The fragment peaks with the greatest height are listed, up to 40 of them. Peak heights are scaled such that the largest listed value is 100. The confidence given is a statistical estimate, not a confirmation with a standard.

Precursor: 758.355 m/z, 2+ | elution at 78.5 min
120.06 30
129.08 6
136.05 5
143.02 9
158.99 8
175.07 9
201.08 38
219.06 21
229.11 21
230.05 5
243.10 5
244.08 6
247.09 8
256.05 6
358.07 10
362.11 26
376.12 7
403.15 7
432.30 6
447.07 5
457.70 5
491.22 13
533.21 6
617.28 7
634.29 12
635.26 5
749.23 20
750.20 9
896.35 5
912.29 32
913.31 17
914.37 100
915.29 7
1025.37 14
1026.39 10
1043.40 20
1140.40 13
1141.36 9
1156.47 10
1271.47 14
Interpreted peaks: 120.06 imm. F; 136.05 imm. Y; 175.07 y1; 201.08 a2; 229.11 b2; 358.07 b3-H2O or y3-NH3; 376.12 b3; 432.30 y4; 491.22 b4; 533.21 y5; 617.28 y6-NH3; 634.29 y6; 912.29 y8; 913.31 y8 M+1; 1025.37 y9; 1026.39 y9 M+1; 1140.40 y10
Likeliest peptide: DIFDLYDTTGAER 0.99
Chemical formula: C66H98N16O25 | Calculated monoisotopic mass: 1514.6889 Da | Matched intensity: 44%

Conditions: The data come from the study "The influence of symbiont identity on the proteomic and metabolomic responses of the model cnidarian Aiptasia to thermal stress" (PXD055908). This one is from Exaiptasia diaphana. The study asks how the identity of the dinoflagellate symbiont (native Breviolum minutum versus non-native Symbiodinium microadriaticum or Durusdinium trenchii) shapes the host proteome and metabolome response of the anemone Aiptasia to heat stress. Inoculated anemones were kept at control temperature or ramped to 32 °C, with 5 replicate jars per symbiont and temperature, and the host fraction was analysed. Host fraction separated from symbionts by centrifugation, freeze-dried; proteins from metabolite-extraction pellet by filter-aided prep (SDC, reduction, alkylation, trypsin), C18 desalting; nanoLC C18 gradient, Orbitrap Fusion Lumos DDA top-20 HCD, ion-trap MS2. Sample details: material: host tissue fraction (symbionts removed). Proteins were subjected to digestion with trypsin. Instrument used: Orbitrap Fusion Lumos. Fragmentation used: HCD. MS2 resolution: low (0.5 m/z tolerance).